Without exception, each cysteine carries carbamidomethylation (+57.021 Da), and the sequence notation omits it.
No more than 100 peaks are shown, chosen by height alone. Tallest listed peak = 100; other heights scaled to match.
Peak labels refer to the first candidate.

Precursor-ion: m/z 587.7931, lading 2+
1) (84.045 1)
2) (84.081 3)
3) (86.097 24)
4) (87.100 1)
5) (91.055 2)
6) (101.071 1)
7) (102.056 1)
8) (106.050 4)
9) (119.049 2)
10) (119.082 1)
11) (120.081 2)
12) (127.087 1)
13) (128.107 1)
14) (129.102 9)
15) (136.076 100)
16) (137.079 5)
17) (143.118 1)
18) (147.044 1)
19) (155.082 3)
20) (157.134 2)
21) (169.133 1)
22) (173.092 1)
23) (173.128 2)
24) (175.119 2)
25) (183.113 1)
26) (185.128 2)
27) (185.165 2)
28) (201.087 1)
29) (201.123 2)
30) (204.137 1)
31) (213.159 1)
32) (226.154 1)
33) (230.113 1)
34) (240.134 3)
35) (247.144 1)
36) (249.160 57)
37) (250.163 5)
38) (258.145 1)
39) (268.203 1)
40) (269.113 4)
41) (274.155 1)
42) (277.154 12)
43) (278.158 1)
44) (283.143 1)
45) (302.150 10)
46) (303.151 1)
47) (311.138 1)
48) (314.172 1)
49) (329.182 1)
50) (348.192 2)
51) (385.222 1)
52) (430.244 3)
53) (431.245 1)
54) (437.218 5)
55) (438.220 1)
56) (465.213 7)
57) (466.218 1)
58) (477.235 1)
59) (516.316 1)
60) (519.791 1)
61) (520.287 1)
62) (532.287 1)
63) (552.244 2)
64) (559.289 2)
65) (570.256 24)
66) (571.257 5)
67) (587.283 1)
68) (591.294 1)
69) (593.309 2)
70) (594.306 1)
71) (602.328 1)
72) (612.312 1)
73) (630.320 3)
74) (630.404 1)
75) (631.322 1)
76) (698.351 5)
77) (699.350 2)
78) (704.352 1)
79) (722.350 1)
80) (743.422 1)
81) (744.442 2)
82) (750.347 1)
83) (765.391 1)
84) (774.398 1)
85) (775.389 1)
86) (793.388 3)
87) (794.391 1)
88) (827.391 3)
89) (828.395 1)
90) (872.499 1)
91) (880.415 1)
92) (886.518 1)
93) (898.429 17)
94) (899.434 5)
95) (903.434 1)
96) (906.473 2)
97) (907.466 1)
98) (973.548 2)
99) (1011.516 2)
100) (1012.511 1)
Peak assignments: y1 106.050; y2 269.113; y5 570.256; y6 698.351; y7 827.391; y8 898.429; y9 1011.516; b2 277.154; b3 348.192; b4 477.235; b8 906.473; y5-H2O 552.244; y8-H2O 880.415; a2 249.160; internal PG-CO 127.087; internal PG 155.082; internal LA-CO 157.134; internal AE-CO 173.092; internal LA 185.128; internal AE 201.087; internal KP 226.154; internal EK-H2O 240.134; internal EK 258.145; internal FY-CO 283.143; internal PGF 302.150; internal FY 311.138; internal LAE 314.172; internal AEK 329.182; internal KPGF 430.244; internal PGFY 465.213; immonium E-H2O 84.045; immonium K-NH3 84.081; immonium L/I 86.097; immonium E 102.056; immonium F 120.081; immonium Y 136.076; immonium L/I 13C 87.100; immonium Y 13C 137.079; a2 13C 250.163; b2 13C 278.158; internal PGF 13C 303.151; internal KPGF 13C 431.245; internal PGFY 13C 466.218; y5 13C 571.257; y6 13C 699.350; y7 13C 828.395; y8 13C 899.434; y9 13C 1012.511
Match: YLAEKPGFYS
Probability: 99%
Calculated mass: 1173.5706 Da; Mass error: +0.9 ppm; Matched intensity: 82%; Backbone bonds with an ion: 7 of 9; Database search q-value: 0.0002; Source protein: Adenosylhomocysteinase (ahcY, Q9ABH0); Location: 168-177; Taxon: Caulobacter vibrioides; Neutral mass: 1173.572 Da; Termini: one end was not made by the enzyme

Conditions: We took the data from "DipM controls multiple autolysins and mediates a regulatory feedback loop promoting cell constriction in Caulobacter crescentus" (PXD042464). The sample derives from Caulobacter vibrioides. The sample: strain: NA1000 derivative; material: cells; extract: anti-FLAG co-immunoprecipitation after formaldehyde crosslinking. The peptides result from digestion with trypsin. The spectra come from Q Exactive Plus, and fragmentation was by HCD.